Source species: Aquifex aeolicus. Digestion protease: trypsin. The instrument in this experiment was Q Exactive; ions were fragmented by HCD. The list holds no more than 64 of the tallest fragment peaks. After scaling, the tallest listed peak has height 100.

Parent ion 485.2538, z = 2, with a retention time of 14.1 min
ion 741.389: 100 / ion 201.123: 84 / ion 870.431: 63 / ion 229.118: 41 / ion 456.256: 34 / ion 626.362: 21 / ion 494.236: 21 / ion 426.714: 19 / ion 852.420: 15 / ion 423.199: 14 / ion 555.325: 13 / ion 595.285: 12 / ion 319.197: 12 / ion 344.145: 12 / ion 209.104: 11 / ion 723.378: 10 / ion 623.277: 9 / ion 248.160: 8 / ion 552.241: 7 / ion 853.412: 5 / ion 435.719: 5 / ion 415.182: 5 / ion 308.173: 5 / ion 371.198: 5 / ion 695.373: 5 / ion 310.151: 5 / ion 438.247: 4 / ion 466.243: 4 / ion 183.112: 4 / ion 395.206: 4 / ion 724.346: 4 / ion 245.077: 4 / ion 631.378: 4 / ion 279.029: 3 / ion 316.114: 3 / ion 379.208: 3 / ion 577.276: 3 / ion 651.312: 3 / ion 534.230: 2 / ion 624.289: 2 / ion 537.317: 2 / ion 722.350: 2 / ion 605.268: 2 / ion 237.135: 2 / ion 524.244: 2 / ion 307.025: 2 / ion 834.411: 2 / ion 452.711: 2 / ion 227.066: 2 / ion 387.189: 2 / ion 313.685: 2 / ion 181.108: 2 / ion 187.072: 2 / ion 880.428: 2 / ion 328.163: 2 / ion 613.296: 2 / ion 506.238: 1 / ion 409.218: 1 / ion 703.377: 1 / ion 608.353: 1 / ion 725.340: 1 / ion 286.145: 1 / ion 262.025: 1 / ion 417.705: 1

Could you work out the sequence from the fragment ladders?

The precursor's neutral mass is 968.493 Da, given m/z 485.2538 and charge 2+.

y series from the C-terminal end, starting value H2O + H+ (19.018):
y2 248.160: +229.142 = a gap, perhaps K + T
y3 319.197: +71.037 = A
y4 456.256: +137.059 = H
y5 555.325: +99.069 = V
y6 626.362: +71.037 = A
y7 741.389: +115.027 = D
y8 870.431: +129.042 = E
Last y ion to MH+: 99.07 = V

Stepping through the b ions from the N-terminus, beginning from a proton (1.007):
b2 229.118: +228.111 = a gap, perhaps D + L/I, or E + V, or M + P
b3 344.145: +115.027 = D
b4 415.182: +71.037 = A
b6 651.312: +236.130 = a gap, perhaps H + V
b7 722.350: +71.038 = A
Going from the last b ion to the whole peptide (MH+ minus water): 229.14 = a gap, perhaps K + T

Together the steps give VEDAVHA[229.142 Da], with each open stretch written as its mass.

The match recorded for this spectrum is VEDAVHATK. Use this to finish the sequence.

229.142: TK, 229.143 by calculation
The peptide's calculated mass is 968.493 Da.

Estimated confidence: 0.99
Peaks accounted for:
248.16	y2
319.20	y3
456.26	y4
555.33	y5
626.36	y6
313.69	y6 2+
741.39	y7
371.20	y7 2+
870.43	y8
435.72	y8 2+
229.12	b2
344.15	b3
415.18	b4
651.31	b6
722.35	b7
438.25	y4-H2O
537.32	y5-H2O
608.35	y6-H2O
723.38	y7-H2O
852.42	y8-H2O
853.41	y8-NH3
426.71	y8-H2O 2+
201.12	a2
387.19	a4
181.11	internal-HA-CO
187.07	internal-DA
209.10	internal-HA
227.07	internal-ED-H2O
237.14	internal-VH
245.08	internal-ED
308.17	internal-AVH
310.15	internal-HAT
316.11	internal-EDA
379.21	internal-AVHA
409.22	internal-VHAT
423.20	internal-DAVH